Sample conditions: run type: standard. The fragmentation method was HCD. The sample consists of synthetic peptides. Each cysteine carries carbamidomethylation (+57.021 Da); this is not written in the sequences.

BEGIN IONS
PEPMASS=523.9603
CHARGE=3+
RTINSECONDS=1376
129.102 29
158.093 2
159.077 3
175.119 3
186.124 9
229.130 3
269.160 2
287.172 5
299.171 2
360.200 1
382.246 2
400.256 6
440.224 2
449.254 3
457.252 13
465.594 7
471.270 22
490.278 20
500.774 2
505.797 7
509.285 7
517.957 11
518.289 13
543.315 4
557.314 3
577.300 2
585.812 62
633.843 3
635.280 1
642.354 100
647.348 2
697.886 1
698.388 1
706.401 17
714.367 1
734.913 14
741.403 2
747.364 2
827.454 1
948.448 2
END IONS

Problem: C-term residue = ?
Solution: Arginine, R.

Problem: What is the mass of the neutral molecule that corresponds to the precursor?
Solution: The value is 1568.859 Da, the product of (m/z − 1.00728) and 3.

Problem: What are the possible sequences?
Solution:
1) TGKICIRGNLPGQR - firm, 99%

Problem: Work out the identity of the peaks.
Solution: y1-NH3+ = 158.093, b2+ = 159.077, y1+ = 175.119, internal-GK = 186.124, y4++ = 229.130, b3-H2O+ = 269.160, b3+ = 287.172, y3+ = 360.200, b4-H2O+ = 382.246, b4+ = 400.256, y4-NH3+ = 440.224, y8++ = 449.254, y4+ = 457.252, y12+++ = 471.270, y13+++ = 490.278, b9++ = 500.774, y9++ = 505.797, prec-H2O+++ = 517.957, prec-NH3+++ = 518.289, b10++ = 557.314, y10-NH3++ = 577.300, y10++ = 585.812, y11-NH3++ = 633.843, y11++ = 642.354, y12-NH3++ = 697.886, y12-NH3++ isotope = 698.388, y12++ = 706.401, y13++ = 734.913, y7+ = 741.403